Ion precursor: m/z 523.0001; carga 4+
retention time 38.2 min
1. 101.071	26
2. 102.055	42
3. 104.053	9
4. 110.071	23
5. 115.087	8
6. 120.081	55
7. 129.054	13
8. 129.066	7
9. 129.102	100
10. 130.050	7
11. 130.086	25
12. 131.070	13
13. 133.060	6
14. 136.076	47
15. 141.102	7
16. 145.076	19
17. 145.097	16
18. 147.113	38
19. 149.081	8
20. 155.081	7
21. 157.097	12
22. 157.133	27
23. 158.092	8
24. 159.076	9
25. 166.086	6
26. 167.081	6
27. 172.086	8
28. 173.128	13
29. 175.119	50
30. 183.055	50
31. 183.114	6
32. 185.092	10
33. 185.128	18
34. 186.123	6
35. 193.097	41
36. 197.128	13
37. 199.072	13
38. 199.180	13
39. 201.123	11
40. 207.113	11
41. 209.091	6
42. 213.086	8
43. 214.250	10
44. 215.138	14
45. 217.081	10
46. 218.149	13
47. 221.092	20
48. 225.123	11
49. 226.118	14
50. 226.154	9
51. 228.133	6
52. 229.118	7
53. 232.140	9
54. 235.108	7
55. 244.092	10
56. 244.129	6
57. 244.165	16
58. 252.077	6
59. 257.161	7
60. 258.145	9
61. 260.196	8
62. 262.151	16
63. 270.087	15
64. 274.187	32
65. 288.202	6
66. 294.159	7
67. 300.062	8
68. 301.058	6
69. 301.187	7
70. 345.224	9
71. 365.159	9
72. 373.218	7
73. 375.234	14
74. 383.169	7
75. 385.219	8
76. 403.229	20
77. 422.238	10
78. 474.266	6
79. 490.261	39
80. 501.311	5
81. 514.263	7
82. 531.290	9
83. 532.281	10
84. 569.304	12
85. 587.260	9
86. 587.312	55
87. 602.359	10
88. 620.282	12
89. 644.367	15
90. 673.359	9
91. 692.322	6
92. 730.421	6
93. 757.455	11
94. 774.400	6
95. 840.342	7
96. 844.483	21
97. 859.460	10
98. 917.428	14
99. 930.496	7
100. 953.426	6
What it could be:
1. GYLN(deam)KDTHDQLSEPSEVR (0.75)
2. GYLNKDTHDQ(deam)LSEPSEVR (0.10)
The site of the modification is ambiguous.
Neutral mass: 2087.971 Da
Peak labels (first sequence): 175.119: y1, 274.187: y2, 403.229: y3, 490.261: y4, 587.312: y5, 294.159: y5++, 221.092: b2, 692.322: b6, 587.260: b10++, 158.092: y1-NH3, 257.161: y2-NH3, 385.219: y3-H2O, 569.304: y5-H2O, 193.097: a2, 101.071: Imm-Q, 102.055: Imm-E, 110.071: Imm-H, 136.076: Imm-Y

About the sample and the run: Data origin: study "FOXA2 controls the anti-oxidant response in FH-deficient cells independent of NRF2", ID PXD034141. The sample under study is from Mus musculus. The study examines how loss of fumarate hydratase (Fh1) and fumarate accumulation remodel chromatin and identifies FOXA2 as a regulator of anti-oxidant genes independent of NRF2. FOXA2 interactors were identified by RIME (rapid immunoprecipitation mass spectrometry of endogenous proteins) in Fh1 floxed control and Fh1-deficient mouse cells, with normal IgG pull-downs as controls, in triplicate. Experimental condition: strain: Fh1fl/fl cell line; material: cells; genotype: wild type (Fh1 floxed); time: 48 hours culture; extract: RIME immunoprecipitation, on-bead tryptic digest. Proteins were cut into peptides with trypsin. Acquisition: HCD on Q Exactive HF.